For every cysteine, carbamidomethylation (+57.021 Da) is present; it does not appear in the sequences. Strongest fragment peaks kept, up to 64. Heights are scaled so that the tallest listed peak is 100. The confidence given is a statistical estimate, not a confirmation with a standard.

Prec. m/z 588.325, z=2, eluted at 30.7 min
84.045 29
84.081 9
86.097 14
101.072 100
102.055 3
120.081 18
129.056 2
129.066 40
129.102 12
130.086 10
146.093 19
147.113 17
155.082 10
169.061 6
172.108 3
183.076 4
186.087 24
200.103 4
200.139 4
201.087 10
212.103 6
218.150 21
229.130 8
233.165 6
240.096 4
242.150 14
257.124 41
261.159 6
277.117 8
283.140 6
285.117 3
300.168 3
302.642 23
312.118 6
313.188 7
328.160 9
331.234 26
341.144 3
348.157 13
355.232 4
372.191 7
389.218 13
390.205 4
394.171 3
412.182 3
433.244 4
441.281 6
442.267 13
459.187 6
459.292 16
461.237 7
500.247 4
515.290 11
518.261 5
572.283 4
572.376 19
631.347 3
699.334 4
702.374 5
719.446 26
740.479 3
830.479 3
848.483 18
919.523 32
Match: AGQAEFLQLAK - secure
Modifications: none
Chemical formula: C53H86N14O16
Calculated mass: 1174.6346 Da
Backbone bonds with an ion: 9 of 10
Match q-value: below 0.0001
Precursor neutral mass: 1174.635 Da
Stretches of unproven order: A1-G2
Ion assignments:
84.045 → immonium E-H2O
84.081 → immonium K-NH3
86.097 → immonium L/I
101.072 → a2
102.055 → immonium E
120.081 → immonium F
129.066 → b2
129.102 → y1-H2O
130.086 → y1-NH3
147.113 → y1
172.108 → int. QA-CO
183.076 → int. AE-H2O
186.087 → int. GQ
200.103 → int. QA
200.139 → y2-H2O
201.087 → int. AE
218.150 → y2
229.130 → a3
233.165 → int. FL-CO
240.096 → b3-NH3
242.150 → int. LQ
257.124 → b3
261.159 → int. FL
277.117 → int. EF
300.168 → a4
313.188 → int. QLA
328.160 → b4
331.234 → y3
348.157 → int. AEF
355.232 → int. LQL
372.191 → int. EFL-H2O
389.218 → int. FLQ
390.205 → int. EFL
441.281 → y4-H2O
442.267 → y4-NH3
459.292 → y4
461.237 → int. AEFL
515.290 → y9-H2O^2
518.261 → int. EFLQ
572.376 → y5
719.446 → y6
830.479 → y7-H2O
848.483 → y7
919.523 → y8

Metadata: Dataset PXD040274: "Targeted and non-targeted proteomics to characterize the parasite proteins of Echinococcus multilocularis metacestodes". Origin (species): Echinococcus multilocularis. Recorded for this sample: material: metacestode vesicle tissue; method: nanoLC C18, Q Exactive, data-dependent label-free. The digesting enzyme was trypsin. MS/MS fragmentation: HCD.